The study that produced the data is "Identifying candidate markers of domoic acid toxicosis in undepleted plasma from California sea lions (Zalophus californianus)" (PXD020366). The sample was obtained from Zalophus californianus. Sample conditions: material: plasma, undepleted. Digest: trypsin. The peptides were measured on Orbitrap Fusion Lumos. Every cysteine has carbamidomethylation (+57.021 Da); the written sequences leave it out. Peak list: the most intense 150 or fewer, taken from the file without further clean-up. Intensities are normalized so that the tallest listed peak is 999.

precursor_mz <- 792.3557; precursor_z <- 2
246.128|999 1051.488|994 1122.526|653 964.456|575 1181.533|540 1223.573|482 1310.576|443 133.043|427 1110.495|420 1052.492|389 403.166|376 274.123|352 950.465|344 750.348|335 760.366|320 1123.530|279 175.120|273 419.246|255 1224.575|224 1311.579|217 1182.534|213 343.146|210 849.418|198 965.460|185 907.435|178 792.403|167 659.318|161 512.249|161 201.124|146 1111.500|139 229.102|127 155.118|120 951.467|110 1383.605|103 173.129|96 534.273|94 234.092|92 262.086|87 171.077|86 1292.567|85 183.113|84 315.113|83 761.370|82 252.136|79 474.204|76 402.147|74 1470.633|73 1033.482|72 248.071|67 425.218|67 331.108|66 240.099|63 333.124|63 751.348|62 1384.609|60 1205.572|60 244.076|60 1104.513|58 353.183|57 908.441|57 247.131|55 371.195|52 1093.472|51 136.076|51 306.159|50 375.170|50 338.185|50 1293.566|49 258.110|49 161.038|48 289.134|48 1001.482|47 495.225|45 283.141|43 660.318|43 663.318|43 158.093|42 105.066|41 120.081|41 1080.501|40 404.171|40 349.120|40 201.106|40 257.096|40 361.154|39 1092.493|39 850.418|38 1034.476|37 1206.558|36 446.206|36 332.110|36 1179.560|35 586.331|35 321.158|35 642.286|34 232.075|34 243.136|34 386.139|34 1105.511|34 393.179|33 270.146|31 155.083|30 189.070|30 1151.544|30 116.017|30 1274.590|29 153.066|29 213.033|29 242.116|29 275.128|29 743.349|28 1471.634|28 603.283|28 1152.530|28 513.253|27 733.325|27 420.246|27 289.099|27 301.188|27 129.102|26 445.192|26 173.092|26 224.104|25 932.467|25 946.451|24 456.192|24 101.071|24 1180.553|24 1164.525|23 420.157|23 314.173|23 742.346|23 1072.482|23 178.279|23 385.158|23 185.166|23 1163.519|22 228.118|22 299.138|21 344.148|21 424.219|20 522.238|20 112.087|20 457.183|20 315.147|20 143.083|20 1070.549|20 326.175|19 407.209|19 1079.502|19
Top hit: CLEACTVSEDIMR (fairly high)
Modifications: only the fixed ones | Theoretical neutral mass: 1582.6789 Da | Explained intensity: 49% | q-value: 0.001 | From protein: Complement factor H isoform X1 (CFH, A0A6P9ETT6) | Organism: Zalophus californianus | Measured neutral mass: 1582.697 Da | Order not shown by the fragments: C1-L2
Peaks accounted for:
mz,ion
175.120,y1
306.159,y2
419.246,y3
534.273,y4
663.318,y5
750.348,y6
849.418,y7
950.465,y8
1110.495,y9
1181.533,y10
1310.576,y11
274.123,b2
403.166,b3
474.204,b4
158.093,y1-NH3
289.134,y2-NH3
733.325,y6-NH3
1092.493,y9-H2O
1093.472,y9-NH3
1163.519,y10-H2O
1292.567,y11-H2O
385.158,b3-H2O
456.192,b4-H2O
133.043,a1
246.128,a2
375.170,a3
446.206,a4
173.129,internal TV-CO
183.113,internal TV-H2O
201.124,internal TV
232.075,internal AC
234.092,internal CT-CO
243.136,internal LE
244.076,internal CT-H2O
262.086,internal CT
314.173,internal LEA
315.113,internal ACT-H2O
332.110,internal SED
333.124,internal ACT
343.146,internal CTV-H2O
361.154,internal CTV
445.192,internal SEDI
112.087,imm(R-NH3)
247.131,a2+i
275.128,b2+i
344.148,internal CTV-H2O+i
404.171,b3+i
420.246,y3+i
751.348,y6+i
850.418,y7+i
951.467,y8+i
1111.500,y9+i
1164.525,y10-H2O+i
1182.534,y10+i
1293.566,y11-H2O+i
1311.579,y11+i